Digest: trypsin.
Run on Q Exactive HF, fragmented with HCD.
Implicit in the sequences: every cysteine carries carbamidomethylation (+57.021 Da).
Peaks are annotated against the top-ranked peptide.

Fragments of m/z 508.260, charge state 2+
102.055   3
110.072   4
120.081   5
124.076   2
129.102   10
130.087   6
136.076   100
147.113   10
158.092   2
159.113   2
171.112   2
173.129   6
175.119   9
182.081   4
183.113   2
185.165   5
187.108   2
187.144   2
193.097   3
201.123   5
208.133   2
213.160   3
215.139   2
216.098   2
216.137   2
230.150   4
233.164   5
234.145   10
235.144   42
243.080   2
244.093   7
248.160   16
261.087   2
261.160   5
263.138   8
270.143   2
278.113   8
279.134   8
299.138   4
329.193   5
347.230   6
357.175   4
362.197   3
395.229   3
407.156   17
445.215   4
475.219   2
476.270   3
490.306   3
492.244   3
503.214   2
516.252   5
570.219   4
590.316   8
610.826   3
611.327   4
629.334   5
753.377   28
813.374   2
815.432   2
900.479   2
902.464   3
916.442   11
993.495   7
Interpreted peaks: 102.055 = Imm-E, 129.102 = y1-H2O, 130.087 = y1-NH3, 136.076 = Imm-Y, 147.113 = y1, 173.129 = internal IS-CO, 183.113 = internal IS-H2O, 201.123 = internal IS, 216.098 = internal NE-CO, 216.137 = y2-H2O, 234.145 = y2, 235.144 = a2, 244.093 = internal NE, 263.138 = b2, 278.113 = internal YN, 347.230 = y3, 357.175 = internal NEI, 407.156 = internal YNE, 476.270 = y4, 570.219 = internal YYNE, 590.316 = y5, 753.377 = y6, 916.442 = y7
What it could be: {"VYYNEISK": 0.99}
Mods: none | Elemental formula: C47H70N10O15 | Cleavages seen: 7 of 7 | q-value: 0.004 | Observed mass: 1014.505 Da | Order taken from the database: none